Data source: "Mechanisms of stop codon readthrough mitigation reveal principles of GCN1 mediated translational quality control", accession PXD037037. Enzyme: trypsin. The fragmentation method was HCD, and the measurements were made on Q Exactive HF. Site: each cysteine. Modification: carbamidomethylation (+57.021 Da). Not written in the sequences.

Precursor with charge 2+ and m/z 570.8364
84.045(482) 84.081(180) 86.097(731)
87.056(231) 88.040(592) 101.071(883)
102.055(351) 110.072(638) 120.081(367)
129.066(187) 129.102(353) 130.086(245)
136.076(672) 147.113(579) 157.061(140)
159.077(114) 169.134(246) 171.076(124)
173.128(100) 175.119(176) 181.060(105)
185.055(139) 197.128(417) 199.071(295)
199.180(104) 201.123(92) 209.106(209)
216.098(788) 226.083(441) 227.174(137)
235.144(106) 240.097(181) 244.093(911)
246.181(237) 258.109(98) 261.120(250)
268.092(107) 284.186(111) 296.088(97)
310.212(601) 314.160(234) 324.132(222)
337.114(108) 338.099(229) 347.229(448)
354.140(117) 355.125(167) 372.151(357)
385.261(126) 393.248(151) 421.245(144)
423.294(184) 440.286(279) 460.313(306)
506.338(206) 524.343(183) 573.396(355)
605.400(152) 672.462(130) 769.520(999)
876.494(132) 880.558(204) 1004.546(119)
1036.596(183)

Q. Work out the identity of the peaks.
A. 769.520 (y7), 244.093 (b2), 101.071 (Q immonium), 216.098 (a2), 86.097 (L/I immonium), 310.212 (PVL internal), 147.113 (y1), 84.045 (E-H2O immonium), 347.229 (y3), 226.083 (b2-H2O), 197.128 (PV internal), 372.151 (b3), 573.396 (y5), 129.102 (y1-H2O), 102.055 (E immonium), 460.313 (y4), 440.286 (y8-H2O++), 169.134 (PV-CO internal), 130.086 (y1-NH3), 246.181 (y2), 87.056 (a1), 423.294 (PVLL internal), 524.343 (PVLLT internal), 240.097 (EQ-H2O internal), 84.081 (K-NH3 immonium), 355.125 (b3-NH3), 227.174 (LL internal), 672.462 (y6), 385.261 (y7++), 354.140 (b3-H2O), 199.180 (LL-CO internal), 173.128 (TV-CO internal), 258.109 (EQ internal), 201.123 (TV internal)

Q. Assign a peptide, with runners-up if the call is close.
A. NEQPVLLTVK - 0.99